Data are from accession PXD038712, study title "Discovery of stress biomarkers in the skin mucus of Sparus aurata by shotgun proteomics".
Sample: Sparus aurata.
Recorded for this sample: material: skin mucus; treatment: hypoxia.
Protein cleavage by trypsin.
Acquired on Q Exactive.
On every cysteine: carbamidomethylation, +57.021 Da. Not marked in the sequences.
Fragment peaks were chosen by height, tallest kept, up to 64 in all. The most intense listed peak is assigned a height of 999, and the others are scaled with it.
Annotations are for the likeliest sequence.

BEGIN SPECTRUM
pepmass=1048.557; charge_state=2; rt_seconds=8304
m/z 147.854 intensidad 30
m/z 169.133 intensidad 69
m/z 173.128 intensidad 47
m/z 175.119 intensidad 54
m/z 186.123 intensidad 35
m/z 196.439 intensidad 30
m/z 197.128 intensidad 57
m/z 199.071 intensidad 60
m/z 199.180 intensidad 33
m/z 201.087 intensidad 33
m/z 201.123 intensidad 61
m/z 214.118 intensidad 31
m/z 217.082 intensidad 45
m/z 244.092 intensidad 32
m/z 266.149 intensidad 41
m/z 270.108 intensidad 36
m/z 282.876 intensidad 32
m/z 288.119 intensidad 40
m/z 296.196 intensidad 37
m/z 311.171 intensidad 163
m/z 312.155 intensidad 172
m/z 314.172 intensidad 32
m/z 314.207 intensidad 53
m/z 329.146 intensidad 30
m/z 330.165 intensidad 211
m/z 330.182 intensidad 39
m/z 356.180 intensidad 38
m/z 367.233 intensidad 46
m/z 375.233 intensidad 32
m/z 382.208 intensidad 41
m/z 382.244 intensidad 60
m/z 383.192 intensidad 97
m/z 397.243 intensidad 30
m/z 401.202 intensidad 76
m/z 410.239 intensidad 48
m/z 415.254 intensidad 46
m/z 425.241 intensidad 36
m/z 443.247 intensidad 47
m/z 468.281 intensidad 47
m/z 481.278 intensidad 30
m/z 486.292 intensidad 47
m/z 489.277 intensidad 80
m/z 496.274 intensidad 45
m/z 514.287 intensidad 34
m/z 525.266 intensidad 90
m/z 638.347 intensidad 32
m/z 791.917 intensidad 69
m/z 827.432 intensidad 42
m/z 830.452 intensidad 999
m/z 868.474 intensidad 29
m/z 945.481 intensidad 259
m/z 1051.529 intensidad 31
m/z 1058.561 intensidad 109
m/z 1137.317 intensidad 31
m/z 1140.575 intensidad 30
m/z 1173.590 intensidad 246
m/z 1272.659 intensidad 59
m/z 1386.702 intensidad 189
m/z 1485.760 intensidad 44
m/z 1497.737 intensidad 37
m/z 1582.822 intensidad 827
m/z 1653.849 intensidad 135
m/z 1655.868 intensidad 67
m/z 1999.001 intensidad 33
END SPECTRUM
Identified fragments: 1582.822 y14 | 330.165 b3 | 312.155 b3-H2O | 1653.849 y15 | 791.917 y14 2+ | 175.119 y1 | 314.207 int ISL | 486.292 a5 | 443.247 b4 | 415.254 a4 | 496.274 b5-H2O | 827.432 y15 2+ | 296.196 int ISL-H2O | 425.241 b4-H2O | 514.287 b5 | 375.233 y3
Possible peptides:
1. EISLARVFESGQAYVALSR | 50%